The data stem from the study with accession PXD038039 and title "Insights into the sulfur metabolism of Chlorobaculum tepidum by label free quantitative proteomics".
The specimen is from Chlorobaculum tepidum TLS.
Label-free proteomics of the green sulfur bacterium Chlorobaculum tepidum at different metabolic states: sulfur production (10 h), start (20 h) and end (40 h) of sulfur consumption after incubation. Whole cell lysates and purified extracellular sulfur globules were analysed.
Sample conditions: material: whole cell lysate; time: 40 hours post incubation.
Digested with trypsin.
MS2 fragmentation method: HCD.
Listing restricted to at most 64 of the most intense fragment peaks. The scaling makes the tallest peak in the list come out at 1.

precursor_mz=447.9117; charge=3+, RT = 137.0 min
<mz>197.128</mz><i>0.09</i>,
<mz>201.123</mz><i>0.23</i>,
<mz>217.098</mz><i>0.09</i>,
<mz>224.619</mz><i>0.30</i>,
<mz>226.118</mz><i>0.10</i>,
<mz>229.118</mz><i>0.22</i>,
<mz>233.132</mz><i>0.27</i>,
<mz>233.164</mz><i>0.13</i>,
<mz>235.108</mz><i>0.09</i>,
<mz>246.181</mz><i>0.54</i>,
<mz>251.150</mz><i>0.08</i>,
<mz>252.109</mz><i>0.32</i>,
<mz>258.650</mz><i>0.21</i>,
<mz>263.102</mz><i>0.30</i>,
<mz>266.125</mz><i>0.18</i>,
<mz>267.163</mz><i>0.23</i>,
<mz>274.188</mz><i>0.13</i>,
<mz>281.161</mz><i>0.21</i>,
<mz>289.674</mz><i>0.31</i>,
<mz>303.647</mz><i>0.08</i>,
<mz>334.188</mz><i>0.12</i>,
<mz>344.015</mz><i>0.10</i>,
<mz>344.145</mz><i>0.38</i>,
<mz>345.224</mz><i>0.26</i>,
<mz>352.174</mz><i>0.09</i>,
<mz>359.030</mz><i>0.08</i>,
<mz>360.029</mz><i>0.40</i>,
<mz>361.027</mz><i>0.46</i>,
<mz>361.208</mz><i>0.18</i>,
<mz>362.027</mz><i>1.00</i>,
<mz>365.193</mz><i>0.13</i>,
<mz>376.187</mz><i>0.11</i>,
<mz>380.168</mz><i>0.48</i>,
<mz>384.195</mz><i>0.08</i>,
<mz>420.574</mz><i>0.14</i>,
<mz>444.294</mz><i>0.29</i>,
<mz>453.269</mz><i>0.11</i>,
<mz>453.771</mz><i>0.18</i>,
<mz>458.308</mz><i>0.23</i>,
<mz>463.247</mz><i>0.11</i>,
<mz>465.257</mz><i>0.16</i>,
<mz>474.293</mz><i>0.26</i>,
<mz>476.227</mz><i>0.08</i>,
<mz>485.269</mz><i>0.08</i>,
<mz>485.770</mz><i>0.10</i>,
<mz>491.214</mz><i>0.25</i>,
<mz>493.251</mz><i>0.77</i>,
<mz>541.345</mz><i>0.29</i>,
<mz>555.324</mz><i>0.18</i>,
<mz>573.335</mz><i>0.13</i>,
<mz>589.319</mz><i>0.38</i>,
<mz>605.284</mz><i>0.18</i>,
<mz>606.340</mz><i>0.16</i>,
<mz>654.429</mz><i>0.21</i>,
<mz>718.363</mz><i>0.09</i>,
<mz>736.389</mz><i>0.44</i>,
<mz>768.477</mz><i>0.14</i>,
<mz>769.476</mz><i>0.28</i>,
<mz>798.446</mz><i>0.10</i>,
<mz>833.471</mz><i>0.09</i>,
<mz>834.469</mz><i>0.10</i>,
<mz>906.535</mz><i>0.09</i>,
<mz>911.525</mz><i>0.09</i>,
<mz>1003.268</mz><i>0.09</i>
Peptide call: AGHNLLFDLDVK (99%)
Formula: C61H96N16O18
Monoisotopic mass: 1340.7089 Da
Precursor mass error: +3.3 ppm
Intensity explained: 33%
From protein: Guanylate kinase (gmk, Q8KFS5)
Position in protein: 99-110
Measured neutral mass: 1340.713 Da
Peak labels: 246.181 y2+, 266.125 b3+, 344.145 internal DLD, 352.174 a4+, 361.208 y3+, 365.193 internal HNL, 376.187 internal LFD, 380.168 b4+, 465.257 a5+, 474.293 y4+, 476.227 b5-NH3+, 491.214 internal FDLD, 493.251 b5+, 589.319 y5+, 606.340 b6+, 736.389 y6+